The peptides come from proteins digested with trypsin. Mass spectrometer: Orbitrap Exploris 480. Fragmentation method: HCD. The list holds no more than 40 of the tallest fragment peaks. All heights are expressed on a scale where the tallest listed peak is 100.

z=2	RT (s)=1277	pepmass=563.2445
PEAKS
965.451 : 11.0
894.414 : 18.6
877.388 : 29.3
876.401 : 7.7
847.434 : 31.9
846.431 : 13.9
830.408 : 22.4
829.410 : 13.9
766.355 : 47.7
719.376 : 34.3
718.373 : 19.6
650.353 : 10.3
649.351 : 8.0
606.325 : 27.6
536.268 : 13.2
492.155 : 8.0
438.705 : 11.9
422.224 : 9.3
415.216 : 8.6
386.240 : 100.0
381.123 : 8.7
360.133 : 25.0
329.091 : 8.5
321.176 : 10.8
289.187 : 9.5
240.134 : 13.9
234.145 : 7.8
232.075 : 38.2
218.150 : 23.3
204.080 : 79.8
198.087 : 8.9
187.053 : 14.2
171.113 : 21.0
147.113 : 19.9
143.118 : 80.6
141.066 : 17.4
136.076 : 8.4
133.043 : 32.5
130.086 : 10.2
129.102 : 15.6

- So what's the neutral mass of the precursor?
  Neutral mass: 1124.474 Da; formula: (m/z − 1.00728) × 2.

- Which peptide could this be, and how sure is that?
  C(+57.02)AQC(+57.02)GYPAAK (99%)

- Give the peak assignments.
  - 147.113: y1
- 218.150: y2
- 289.187: y3
- 386.240: y4
- 606.325: y6
- 766.355: y7
- 894.414: y8
- 965.451: y9
- 232.075: b2
- 360.133: b3
- 129.102: y1-H2O
- 130.086: y1-NH3
- 877.388: y8-NH3
- 133.043: a1
- 204.080: a2
- 240.134: internal PAA
- 381.123: internal C(+57.02)GY
- 136.076: imm Y

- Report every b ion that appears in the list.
  b2 and b3.